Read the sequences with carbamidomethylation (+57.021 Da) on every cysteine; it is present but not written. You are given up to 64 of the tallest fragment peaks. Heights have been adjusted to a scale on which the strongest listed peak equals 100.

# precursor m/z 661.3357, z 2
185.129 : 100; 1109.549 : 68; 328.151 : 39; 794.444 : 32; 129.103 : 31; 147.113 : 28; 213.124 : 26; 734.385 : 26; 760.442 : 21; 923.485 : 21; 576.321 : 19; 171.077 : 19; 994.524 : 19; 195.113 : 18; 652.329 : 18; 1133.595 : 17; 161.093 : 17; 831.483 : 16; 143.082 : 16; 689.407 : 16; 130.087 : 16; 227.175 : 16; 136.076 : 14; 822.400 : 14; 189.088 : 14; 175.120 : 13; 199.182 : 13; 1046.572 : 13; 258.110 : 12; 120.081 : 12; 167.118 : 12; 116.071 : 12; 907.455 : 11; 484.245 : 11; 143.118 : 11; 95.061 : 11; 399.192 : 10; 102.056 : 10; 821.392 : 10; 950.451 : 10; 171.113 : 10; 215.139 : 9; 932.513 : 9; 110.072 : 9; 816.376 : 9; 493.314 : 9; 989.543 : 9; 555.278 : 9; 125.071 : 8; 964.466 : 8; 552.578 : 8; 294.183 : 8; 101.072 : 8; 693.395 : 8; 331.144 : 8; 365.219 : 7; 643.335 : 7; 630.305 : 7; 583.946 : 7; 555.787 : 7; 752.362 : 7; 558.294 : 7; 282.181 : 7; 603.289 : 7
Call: [Acetyl]-AVDAETAEKAFK (0.80)
Annotated peaks:
| m/z | ion |
|---|---|
| 147.11 | y1 |
| 294.18 | y2 |
| 365.22 | y3 |
| 493.31 | y4 |
| 693.40 | y6 |
| 794.44 | y7 |
| 923.49 | y8 |
| 994.52 | y9 |
| 1109.55 | y10 |
| 555.28 | y10++ |
| 213.12 | b2 |
| 328.15 | b3 |
| 399.19 | b4 |
| 129.10 | y1-H2O |
| 130.09 | y1-NH3 |
| 195.11 | b2-H2O |
| 185.13 | a2 |
| 652.33 | precursor-H2O++ |
| 102.06 | imm(E) |
| 120.08 | imm(F) |

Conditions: Species listed for the study: Homo sapiens and Mus musculus. The sample was digested using trypsin. Run on Q Exactive, fragmented with HCD.